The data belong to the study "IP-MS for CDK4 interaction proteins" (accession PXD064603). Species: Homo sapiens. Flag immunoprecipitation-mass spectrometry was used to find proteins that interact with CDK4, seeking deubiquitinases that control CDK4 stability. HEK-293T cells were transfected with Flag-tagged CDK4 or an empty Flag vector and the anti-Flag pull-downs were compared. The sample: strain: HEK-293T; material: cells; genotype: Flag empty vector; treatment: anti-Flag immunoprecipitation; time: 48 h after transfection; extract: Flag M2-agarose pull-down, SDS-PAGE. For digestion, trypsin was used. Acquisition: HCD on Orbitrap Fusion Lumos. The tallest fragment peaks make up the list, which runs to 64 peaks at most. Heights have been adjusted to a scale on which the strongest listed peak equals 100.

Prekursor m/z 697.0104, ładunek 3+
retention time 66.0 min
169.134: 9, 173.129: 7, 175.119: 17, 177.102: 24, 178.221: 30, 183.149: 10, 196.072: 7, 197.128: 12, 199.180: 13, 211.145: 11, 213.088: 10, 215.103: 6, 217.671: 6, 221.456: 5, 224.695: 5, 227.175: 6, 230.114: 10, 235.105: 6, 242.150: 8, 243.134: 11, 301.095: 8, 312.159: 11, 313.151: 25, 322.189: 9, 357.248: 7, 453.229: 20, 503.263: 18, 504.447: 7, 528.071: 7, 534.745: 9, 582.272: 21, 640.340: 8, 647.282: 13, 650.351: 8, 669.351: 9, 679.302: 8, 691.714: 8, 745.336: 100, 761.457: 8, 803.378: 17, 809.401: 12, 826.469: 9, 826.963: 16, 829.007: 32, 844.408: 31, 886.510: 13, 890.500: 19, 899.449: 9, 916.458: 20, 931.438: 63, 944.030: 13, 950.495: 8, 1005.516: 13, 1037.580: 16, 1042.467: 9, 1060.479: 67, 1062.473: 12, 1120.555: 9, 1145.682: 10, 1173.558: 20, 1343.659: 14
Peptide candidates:
1) GSC(+71.04)VTQVGLLESVYEMFR (70%)
Annotation: y1+ 175.119, y2+ 322.189, y3+ 453.229, y4+ 582.272, y5+ 745.336, y6+ 844.408, y7+ 931.438, y8+ 1060.479, y9+ 1173.558, y11+ 1343.659, b6+ 647.282, b8+ 803.378, b9+ 916.458, y8-H2O+ 1042.467, b3-H2O+ 301.095, int. LL-CO 199.180, int. LL 227.175, int. TQ 230.114, int. LE 243.134